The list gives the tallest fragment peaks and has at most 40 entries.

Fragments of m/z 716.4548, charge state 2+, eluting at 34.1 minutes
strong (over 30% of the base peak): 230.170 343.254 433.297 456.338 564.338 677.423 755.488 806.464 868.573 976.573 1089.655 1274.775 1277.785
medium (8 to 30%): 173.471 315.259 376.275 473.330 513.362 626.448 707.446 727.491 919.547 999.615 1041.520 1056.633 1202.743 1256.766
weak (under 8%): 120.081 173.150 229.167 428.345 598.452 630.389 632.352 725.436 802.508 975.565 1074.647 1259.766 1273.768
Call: (+229.16)-LIGLEIMGK(+229.16)
Estimated probability: 99%
Theoretical neutral mass: 1430.8937 Da | Intensity explained: 71% | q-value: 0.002 | Protein's organism: Chlamydomonas reinhardtii | Measured neutral mass: 1430.895 Da | Order taken from the database: none
Identified fragments: 230.170: cleaved tag, 315.259: a1, 343.254: b1, 376.275: y1, 428.345: a2, 433.297: y2, 456.338: b2, 513.362: b3, 564.338: y3, 598.452: a4, 626.448: b4, 677.423: y4, 707.446: parent-H2O++, 727.491: a5, 755.488: b5, 806.464: y5, 868.573: b6, 919.547: y6, 976.573: y7, 999.615: b7, 1056.633: b8, 1089.655: y8

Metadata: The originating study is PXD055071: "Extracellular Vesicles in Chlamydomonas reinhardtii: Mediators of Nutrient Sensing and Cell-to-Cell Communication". Sample from Chlamydomonas reinhardtii. Sample details: material: extracellular vesicles from culture medium. The digesting enzyme was trypsin. For these measurements the instrument was Orbitrap Fusion and fragmentation was done by HCD.